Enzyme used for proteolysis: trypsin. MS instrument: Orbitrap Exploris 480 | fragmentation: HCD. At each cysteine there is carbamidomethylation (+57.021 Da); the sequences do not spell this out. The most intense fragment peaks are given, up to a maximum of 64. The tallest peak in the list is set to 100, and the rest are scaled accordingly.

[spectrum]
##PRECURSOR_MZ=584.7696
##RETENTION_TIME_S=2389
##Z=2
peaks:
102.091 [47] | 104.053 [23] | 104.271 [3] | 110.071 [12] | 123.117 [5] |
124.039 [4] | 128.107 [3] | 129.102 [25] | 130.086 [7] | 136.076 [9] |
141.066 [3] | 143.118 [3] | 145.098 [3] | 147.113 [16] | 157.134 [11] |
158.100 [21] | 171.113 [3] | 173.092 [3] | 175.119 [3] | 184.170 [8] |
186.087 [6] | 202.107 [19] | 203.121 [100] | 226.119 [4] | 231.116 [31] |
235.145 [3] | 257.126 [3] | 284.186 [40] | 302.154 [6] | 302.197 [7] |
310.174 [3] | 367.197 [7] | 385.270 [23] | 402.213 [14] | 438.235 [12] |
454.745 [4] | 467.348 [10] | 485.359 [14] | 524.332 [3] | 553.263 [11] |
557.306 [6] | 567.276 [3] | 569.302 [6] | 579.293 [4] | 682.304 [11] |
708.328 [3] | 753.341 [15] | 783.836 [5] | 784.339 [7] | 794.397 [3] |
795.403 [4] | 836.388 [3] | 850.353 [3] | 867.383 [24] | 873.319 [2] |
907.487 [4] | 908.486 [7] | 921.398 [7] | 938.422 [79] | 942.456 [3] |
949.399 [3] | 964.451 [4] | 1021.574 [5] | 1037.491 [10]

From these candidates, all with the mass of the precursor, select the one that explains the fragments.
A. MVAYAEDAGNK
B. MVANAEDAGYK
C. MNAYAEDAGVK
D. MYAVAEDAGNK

B, i.e. MVANAEDAGYK.

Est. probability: 0.99
What each peak is:
147.113: y1
310.174: y2
367.197: y3
438.235: y4
553.263: y5
682.304: y6
753.341: y7
867.383: y8
938.422: y9
1037.491: y10
231.116: b2
302.154: b3
129.102: y1-18
130.086: y1-17
850.353: y8-17
921.398: y9-17
203.121: a2
143.118: VA-28 internal
171.113: VA internal
186.087: AN internal
257.126: ANA internal
104.053: immonium M
136.076: immonium Y